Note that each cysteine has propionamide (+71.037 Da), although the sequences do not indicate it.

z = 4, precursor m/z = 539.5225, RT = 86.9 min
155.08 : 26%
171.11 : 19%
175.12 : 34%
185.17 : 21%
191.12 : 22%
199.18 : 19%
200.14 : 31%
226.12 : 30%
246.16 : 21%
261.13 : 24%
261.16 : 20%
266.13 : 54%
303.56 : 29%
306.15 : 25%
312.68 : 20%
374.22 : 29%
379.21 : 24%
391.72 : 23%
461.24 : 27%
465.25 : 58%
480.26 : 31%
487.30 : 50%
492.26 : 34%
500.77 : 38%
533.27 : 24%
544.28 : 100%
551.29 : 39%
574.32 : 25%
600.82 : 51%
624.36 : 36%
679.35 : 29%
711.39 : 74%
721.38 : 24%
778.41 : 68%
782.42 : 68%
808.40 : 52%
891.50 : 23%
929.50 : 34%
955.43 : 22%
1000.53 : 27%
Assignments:
ion	m/z
y1	175.12
y2	246.16
y3	374.22
y4	487.30
y5	624.36
y5²⁺	312.68
y6	711.39
y7	782.42
y7²⁺	391.72
y8	929.50
y8²⁺	465.25
y9	1000.53
y9²⁺	500.77
y10²⁺	544.28
y11²⁺	600.82
b3	266.13
b4	379.21
b5	480.26
b6	551.29
b7	679.35
b8	808.40
b9	955.43
y9-NH3²⁺	492.26
b6-H2O	533.27
internal M[Oxidation]L	261.13
internal SAF	306.15
Sequence: GAHLTAQEM[Oxidation]LSAFASHIQAR (prob. 99%)
Elemental formula: C92H147N29O29S | Precursor error: -1.4 ppm | Cleavages seen: 17 of 19 | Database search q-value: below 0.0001 | Source protein: Large ribosomal subunit protein mL53 (MRPL53, Q2HJF1) | Position in protein: 78-97 | Protein's organism: Bos taurus | Measured neutral mass: 2154.061 Da | Residues whose order the peaks leave open: G1-H3

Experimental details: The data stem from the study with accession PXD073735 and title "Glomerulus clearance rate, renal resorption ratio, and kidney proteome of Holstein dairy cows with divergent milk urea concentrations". Sample from Bos taurus. Sample conditions: strain: German Holstein; material: kidney cortex and medulla; medium: total mixed ration, 15% crude protein. Enzyme: trypsin. For these measurements the instrument was Q Exactive HF.